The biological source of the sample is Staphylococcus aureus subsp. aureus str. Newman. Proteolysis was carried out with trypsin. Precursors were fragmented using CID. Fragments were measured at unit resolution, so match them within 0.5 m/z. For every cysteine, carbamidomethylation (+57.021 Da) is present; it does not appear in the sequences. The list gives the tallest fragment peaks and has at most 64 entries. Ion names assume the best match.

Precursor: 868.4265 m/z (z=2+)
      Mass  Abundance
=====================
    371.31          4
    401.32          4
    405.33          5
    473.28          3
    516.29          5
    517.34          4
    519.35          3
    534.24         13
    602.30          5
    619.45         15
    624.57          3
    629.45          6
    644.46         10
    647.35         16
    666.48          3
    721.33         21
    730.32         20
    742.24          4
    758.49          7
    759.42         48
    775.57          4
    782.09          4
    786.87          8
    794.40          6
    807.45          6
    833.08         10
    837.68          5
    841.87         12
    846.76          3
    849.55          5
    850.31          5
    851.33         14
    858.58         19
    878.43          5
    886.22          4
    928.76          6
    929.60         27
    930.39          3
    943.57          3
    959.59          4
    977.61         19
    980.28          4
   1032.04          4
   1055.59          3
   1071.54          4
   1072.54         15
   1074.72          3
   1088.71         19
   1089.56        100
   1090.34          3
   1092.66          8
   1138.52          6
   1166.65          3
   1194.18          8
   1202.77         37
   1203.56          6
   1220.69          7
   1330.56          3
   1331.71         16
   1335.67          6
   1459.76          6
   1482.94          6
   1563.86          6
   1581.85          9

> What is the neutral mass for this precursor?
1734.838 Da = 2 × (m/z − 1.00728).

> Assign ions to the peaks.
y3 401.32, b3 405.33, b4 534.24, a5 619.45, b5-18 629.45, y5 644.46, b5 647.35, y11^2 666.48, y12^2 730.32, y6 759.42, y13^2 786.87, b6 807.45, y7 858.58, b7 878.43, y8 929.60, b8-18 959.59, b8 977.61, y9-18 1071.54, y9-17 1072.54, b9-18 1074.72, y9 1089.56, b9 1092.66, y10 1202.77, b10 1220.69, y11 1331.71, b11 1335.67, y12 1459.76, b13-18 1563.86, b13 1581.85

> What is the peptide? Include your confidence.
YLQEICAVDQDFVK(+8.01) 99%

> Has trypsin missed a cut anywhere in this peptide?
There are none.

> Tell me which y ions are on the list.
y3, y5, y6, y7, y8, y9, y10, y11, y12 and y13.

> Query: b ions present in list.
b3, b4, b5, b6, b7, b8, b9, b10, b11 and b13.

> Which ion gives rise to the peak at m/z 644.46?
m/z 644.46, ion y5, the last 5 residues (QDFVK), charge 1+.